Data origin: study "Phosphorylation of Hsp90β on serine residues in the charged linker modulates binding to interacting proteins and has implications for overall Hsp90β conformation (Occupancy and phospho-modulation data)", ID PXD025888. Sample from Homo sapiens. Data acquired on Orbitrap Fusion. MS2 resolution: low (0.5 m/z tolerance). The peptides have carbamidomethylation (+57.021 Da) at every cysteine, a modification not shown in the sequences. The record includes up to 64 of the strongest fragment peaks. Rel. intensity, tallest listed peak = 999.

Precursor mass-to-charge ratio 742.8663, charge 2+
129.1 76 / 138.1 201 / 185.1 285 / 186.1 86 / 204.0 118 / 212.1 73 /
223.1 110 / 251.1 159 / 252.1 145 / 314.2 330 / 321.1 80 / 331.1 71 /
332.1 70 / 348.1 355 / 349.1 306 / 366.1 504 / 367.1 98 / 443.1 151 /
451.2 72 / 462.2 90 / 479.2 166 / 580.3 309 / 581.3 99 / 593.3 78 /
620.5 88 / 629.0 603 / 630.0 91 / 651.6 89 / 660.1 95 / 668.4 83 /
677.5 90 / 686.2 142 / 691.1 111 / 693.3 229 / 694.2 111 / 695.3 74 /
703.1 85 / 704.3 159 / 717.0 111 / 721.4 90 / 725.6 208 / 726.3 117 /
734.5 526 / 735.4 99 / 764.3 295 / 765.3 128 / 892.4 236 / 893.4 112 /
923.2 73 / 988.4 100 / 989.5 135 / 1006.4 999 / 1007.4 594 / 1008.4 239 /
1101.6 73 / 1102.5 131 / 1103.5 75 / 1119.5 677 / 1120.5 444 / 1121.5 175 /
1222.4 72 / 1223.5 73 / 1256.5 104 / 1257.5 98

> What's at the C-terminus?
R, that is, arginine.

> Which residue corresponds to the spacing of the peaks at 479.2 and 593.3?
Gap 114.1: asparagine (N), residue mass 114.0.

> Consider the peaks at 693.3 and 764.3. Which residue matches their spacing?
The residue matching the gap of 71.0 is alanine (A), residue mass 71.0.

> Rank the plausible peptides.
* NNHLNQAIHEER(+10.01)	confident, 99%

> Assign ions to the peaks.
185.1 is y1, 212.1 is b2-17, 314.2 is y2, 348.1 is b3-18, 366.1 is b3, 367.1 is b3 13C, 443.1 is y3, 451.2 is a4, 462.2 is b4-17, 479.2 is b4, 580.3 is y4, 581.3 is y4 13C, 593.3 is b5, 629.0 is y10^2+, 693.3 is y5, 694.2 is y5 13C, 704.3 is b6-17, 721.4 is b6, 764.3 is y6, 765.3 is y6 13C, 892.4 is y7, 893.4 is y7 13C, 988.4 is y8-18, 989.5 is y8-17, 1006.4 is y8, 1007.4 is y8 13C, 1101.6 is y9-18, 1102.5 is y9-17, 1103.5 is y9-17 13C, 1119.5 is y9, 1120.5 is y9 13C, 1256.5 is y10, 1257.5 is y10 13C

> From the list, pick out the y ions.
y1, y2, y3, y4, y5, y6, y7, y8, y9 and y10.